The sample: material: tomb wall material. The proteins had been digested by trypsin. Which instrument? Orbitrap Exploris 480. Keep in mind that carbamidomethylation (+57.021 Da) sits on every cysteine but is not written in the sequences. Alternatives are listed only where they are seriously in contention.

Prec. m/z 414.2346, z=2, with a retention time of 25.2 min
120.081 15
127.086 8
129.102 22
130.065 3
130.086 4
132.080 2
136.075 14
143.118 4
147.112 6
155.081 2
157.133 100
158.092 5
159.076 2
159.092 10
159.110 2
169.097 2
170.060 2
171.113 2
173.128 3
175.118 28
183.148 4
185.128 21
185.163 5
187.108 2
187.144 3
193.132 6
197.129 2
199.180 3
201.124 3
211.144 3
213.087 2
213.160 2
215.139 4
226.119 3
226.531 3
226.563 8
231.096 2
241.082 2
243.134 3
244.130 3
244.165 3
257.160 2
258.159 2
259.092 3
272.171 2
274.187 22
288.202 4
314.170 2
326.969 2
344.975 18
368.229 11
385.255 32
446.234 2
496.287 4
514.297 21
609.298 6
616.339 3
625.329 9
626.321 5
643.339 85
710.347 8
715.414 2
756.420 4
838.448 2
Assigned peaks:
ion	m/z
a2	157.133
y1-NH3	158.092
y1	175.118
PL-CO internal	183.148
b2	185.128
PL internal	211.144
IE-CO internal	215.139
EE-CO internal	231.096
EE-H2O internal	241.082
IE internal	243.134
EE internal	259.092
y2	288.202
b3	314.170
y3-NH3	368.229
y3	385.255
y4-H2O	496.287
y4	514.297
y5-H2O	625.329
y5	643.339
y6	756.420
First choice: AIEEPLR (prob. 0.90)
Modifications: none | Elemental formula: C36H62N10O12 | Calculated monoisotopic mass: 826.4549 Da | Mass error: -0.3 ppm | Share of listed intensity explained: 61% | Bond coverage: 6 of 6 | Measured neutral mass: 826.455 Da